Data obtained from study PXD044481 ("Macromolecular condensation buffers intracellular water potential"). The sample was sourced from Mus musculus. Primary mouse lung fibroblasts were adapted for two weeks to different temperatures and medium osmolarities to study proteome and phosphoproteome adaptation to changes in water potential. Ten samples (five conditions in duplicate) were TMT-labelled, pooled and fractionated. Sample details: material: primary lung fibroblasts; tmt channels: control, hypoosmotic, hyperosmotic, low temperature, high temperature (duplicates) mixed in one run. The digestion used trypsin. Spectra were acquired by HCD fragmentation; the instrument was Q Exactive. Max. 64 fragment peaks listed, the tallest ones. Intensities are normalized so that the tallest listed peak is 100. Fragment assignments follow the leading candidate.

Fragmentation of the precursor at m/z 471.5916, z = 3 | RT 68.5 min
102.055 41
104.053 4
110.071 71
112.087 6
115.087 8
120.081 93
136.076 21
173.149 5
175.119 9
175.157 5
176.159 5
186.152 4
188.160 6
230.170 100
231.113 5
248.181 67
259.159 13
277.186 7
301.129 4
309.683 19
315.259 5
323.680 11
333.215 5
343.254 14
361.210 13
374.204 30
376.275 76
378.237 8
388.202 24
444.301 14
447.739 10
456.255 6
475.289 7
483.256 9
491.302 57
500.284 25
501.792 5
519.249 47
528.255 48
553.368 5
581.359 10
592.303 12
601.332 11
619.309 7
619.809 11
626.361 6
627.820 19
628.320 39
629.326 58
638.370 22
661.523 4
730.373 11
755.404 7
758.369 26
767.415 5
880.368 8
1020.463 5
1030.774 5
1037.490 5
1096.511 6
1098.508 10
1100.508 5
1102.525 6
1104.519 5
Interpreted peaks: y1+ 376.275; y2+ 491.302; y3+ 638.370; y4+ 767.415; b1+ 361.210; b2++ 259.159; b3++ 323.680; b4++ 388.202; b6+ 1037.490; b6++ 519.249; b2-NH3+ 500.284; b3-NH3+ 629.326; b4-NH3+ 758.369; b6-NH3+ 1020.463; a1+ 333.215; immonium E 102.055; immonium M 104.053; immonium R-NH3 112.087; immonium F 120.081; cleaved tag 230.170
Proposed sequence: [+229.1629]-MREEFDK[+229.1629] - 99%
PTMs: a TMT 6/10/11-plex tag on the N-terminus and a TMT 6/10/11-plex tag on K7; Precursor error: -0.4 ppm; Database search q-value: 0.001; Source protein: Cleavage and polyadenylation specificity factor subunit 5 (Nudt21, Q9CQF3); Protein's organism: Mus musculus; Measured neutral mass: 1411.753 Da; Order taken from the database: none